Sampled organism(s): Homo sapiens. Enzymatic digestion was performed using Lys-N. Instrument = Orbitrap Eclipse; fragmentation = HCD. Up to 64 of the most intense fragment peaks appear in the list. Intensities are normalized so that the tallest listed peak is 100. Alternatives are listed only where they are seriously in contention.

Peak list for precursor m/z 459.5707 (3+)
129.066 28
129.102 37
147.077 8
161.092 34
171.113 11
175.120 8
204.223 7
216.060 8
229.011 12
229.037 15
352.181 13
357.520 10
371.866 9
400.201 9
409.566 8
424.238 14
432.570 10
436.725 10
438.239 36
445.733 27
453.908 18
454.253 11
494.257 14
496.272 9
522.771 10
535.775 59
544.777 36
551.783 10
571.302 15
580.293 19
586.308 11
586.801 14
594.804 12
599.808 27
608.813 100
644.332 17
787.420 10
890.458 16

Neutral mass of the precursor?
Multiplying (m/z − 1.00728) by 3 gives a neutral mass of 1375.690 Da.

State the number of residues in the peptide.
It contains 14 residues.

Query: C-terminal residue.
Alanine, written A.

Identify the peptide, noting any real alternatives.
KKSHHANSPTAGAA - 99%

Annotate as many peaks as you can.
b(12)(2+): 608.813
b(10)-H2O(2+): 535.775
b(2)(2+): 129.102
b(10)(2+): 544.777
y(2): 161.092
int(AG): 129.066
b(12)-H2O(2+): 599.808
b(8)(2+): 445.733
b(13)(2+): 644.332
b(8): 890.458
b(11)-H2O(2+): 571.302
b(9)(2+): 494.257
b(8)-H2O(2+): 436.725

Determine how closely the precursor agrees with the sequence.
The calculated m/z equals 459.5725; accordingly, the error equals -3.9 ppm.

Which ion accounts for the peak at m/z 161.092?
The signal at m/z 161.092 corresponds to y(2), namely the last 2 residues (AA), charge 1+.

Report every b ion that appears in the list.
b2, b8, b9, b10, b12 and b13.